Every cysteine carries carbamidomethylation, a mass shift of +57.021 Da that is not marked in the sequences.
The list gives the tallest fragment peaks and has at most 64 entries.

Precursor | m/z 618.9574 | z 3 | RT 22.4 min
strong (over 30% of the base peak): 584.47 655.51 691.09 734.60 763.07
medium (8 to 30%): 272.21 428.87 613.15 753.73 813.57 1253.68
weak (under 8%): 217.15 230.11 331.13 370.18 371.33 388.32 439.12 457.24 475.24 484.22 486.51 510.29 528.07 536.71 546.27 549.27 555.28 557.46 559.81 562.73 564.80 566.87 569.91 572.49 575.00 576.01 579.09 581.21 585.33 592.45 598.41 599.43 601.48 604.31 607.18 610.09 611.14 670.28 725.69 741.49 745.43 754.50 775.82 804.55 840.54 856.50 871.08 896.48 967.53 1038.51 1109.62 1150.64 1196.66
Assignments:
mz,ion
272.21,y2 +PR
741.49,y6
856.50,y7 +D
428.87,y7^2
584.47,y10^2 +PVD
655.51,y12^2 +AA
691.09,y13^2 +A
734.60,y14^2 +S
763.07,y15^2 +G
813.57,y16^2 +T
871.08,y17^2 +D
230.11,b3 +GGD
331.13,b4 +T
388.32,b5 +G
475.24,b6 +S
546.27,b7 +A
753.73,y15-H2O^2
370.18,b5-H2O
457.24,b6-H2O
1253.68,b14-NH3
613.15,p-H2O^3
Putative peptide: GGDTGSAAAPVDDRSPEPR (99%)
Theoretical neutral mass: 1853.8504 Da
Cleavages seen: 10 of 18
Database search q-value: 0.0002
Precursor neutral mass: 1853.850 Da
Stretches of unproven order: P10-D12, R14-E17, P18-R19

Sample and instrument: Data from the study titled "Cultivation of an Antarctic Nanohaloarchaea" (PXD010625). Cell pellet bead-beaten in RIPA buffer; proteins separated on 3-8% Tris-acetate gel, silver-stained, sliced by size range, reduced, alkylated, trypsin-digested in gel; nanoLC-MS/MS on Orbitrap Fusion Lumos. Cleaved with trypsin. MS instrument: Orbitrap Fusion Lumos. Low-resolution MS/MS; allow 0.5 m/z on fragment masses.